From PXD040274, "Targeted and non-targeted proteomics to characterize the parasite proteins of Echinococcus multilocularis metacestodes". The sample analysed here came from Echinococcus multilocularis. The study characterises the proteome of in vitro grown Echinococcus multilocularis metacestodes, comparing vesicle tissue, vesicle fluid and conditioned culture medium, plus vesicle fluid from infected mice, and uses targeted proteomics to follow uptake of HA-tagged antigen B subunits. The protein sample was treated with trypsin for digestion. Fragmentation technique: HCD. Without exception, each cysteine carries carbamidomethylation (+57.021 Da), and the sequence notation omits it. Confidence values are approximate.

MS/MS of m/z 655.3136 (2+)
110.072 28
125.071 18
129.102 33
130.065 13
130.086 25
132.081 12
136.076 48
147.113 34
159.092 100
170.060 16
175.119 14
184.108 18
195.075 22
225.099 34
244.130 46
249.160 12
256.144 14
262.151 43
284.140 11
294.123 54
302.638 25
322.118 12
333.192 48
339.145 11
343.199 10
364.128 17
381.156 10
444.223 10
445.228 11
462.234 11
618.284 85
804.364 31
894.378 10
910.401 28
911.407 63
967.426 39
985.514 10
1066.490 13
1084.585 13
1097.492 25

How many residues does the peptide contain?
12 residues in total.

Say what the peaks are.
y1 (175.119), y2 (262.151), y6 (618.284), y7 (804.364), y8 (967.426), y9 (1066.490), b3 (244.130), b4 (343.199), imm Y (136.076), imm W (159.092)

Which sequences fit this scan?
SGVVYWPGSDSR 0.99

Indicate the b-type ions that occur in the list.
b3 and b4.